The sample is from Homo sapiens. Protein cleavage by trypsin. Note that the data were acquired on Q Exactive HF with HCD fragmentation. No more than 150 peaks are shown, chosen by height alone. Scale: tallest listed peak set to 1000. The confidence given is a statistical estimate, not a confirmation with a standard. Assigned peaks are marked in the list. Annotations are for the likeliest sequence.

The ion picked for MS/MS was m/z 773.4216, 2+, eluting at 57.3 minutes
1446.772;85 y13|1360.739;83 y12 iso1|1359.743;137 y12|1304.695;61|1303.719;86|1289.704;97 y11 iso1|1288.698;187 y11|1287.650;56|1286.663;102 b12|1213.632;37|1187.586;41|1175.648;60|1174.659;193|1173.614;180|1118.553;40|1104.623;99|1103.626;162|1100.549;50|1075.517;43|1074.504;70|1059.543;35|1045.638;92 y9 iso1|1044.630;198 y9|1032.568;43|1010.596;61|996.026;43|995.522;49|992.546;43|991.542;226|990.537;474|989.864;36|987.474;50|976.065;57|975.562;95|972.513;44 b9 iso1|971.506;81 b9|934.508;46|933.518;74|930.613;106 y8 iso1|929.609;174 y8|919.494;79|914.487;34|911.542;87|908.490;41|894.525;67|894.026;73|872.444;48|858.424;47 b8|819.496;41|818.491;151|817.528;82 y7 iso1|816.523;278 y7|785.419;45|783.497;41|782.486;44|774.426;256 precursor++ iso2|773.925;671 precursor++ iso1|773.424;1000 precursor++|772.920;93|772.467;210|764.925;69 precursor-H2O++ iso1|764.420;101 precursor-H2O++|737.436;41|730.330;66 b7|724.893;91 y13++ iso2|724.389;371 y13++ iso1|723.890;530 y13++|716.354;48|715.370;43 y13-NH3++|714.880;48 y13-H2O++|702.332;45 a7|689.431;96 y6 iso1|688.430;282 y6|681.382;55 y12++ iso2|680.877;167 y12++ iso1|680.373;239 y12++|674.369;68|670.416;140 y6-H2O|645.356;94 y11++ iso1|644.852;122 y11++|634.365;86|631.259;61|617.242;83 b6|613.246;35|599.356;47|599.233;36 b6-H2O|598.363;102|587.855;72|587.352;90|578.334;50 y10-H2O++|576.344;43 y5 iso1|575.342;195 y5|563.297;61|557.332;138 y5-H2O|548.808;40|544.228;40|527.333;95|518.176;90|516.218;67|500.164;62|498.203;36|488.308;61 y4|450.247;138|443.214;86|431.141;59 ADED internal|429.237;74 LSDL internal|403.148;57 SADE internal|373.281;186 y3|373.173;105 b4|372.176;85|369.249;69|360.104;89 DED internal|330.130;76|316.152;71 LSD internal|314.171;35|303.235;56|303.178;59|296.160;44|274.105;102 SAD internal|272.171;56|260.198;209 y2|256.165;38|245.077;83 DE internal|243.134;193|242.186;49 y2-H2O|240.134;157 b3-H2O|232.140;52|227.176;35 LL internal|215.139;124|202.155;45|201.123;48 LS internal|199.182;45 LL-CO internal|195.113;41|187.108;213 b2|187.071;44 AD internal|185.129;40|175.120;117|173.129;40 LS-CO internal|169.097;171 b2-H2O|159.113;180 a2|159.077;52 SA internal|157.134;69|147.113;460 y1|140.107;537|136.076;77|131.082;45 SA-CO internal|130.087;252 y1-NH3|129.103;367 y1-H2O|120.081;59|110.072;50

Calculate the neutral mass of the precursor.
Mass (neutral) 1544.829 Da, computed as (m/z − 1.00728) × 2.

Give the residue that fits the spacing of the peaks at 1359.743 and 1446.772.
Spacing 87.029 -> serine (S), residue mass 87.032.

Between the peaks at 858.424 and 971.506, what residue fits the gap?
That is a gap of 113.082, so it matches leucine or isoleucine (L/I) (residue mass 113.084).

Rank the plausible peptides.
VSADEDLKLSDLLK (prob. 99%)